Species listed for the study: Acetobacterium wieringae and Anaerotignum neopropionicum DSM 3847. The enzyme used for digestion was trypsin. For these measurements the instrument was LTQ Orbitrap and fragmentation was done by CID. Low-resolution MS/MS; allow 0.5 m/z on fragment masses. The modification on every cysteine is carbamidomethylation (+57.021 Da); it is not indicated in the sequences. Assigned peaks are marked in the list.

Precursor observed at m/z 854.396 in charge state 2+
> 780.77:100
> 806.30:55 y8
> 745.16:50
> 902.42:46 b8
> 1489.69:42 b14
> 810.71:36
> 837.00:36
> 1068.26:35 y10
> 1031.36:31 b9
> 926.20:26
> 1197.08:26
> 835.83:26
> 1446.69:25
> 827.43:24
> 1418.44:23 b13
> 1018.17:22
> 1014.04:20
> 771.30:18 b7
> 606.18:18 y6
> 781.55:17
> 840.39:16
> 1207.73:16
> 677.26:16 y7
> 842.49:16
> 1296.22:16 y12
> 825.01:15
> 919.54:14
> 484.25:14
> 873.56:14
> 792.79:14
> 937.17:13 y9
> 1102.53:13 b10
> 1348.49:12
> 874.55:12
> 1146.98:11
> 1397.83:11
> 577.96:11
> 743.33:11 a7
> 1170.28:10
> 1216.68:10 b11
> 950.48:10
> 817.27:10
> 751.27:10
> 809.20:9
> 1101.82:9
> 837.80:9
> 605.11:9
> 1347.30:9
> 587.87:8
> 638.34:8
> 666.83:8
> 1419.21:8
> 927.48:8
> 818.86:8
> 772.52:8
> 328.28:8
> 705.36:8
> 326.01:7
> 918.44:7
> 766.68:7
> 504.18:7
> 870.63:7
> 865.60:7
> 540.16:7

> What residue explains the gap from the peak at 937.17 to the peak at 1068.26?
Peak-to-peak difference 131.09; matches methionine (M), residue mass 131.04.

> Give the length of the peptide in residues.
16 residues in total.

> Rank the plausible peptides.
* VQALVEMMEANMAAAE | near certain, 99%

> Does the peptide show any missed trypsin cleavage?
No site was missed.

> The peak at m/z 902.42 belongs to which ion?
The annotation at m/z 902.42 is b8, which stands for the first 8 residues (VQALVEMM), charge 1+.